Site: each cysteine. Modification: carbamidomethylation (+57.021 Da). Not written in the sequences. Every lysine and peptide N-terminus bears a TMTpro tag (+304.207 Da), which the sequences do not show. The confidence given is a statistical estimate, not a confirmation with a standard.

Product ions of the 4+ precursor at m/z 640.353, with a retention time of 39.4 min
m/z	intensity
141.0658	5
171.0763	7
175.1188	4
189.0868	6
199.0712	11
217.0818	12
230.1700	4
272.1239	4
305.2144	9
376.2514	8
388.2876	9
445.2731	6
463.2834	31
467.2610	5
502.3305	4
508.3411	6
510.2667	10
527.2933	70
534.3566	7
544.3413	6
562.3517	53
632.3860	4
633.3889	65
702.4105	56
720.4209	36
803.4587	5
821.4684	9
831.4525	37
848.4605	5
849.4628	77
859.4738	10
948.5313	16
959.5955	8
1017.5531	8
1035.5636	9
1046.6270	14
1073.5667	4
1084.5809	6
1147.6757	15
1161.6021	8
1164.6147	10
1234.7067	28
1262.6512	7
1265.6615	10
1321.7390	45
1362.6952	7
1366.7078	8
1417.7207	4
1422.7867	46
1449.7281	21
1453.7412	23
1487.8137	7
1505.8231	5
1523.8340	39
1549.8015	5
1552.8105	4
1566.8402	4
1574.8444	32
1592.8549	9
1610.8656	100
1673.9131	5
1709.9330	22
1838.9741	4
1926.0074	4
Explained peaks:
m/z 175.1188: y1+
m/z 527.2933: y5+
m/z 959.5955: y6+
m/z 1046.6270: y7+
m/z 1147.6757: y8+
m/z 1234.7067: y9+
m/z 1321.7390: y10+
m/z 1422.7867: y11+
m/z 1523.8340: y12+
m/z 1610.8656: y13+
m/z 1709.9330: y14+
m/z 1838.9741: y15+
m/z 1926.0074: y16+
m/z 376.2514: b1+
m/z 463.2834: b2+
m/z 562.3517: b3+
m/z 633.3889: b4+
m/z 720.4209: b5+
m/z 849.4628: b6+
m/z 948.5313: b7+
m/z 1035.5636: b8+
m/z 510.2667: y5-NH3+
m/z 1505.8231: y12-H2O+
m/z 1592.8549: y13-H2O+
m/z 445.2731: b2-H2O+
m/z 544.3413: b3-H2O+
m/z 702.4105: b5-H2O+
m/z 831.4525: b6-H2O+
m/z 1017.5531: b8-H2O+
m/z 534.3566: a3+
m/z 821.4684: a6+
m/z 171.0763: internal ST-H2O
m/z 189.0868: internal ST
m/z 199.0712: internal SE-H2O
m/z 217.0818: internal SE
m/z 305.2144: tag ion
Possible sequences:
  ASVASEVSTTSSTSKPPTGR, probability 0.99
Calculated mass: 2557.3845 Da; Explained intensity: 80%; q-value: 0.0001; Observed mass: 2557.383 Da; Order not shown by the fragments: P16-G19

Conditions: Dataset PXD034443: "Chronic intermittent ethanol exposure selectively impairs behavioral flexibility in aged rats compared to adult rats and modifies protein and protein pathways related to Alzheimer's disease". The sample material stems from Rattus norvegicus. The sample: material: hippocampus; time: aged (70 weeks old at start); tmt mix: ethanol gavage and water gavage rats; fraction: 3. Proteins were cut into peptides with trypsin. MS/MS acquired on Q Exactive HF.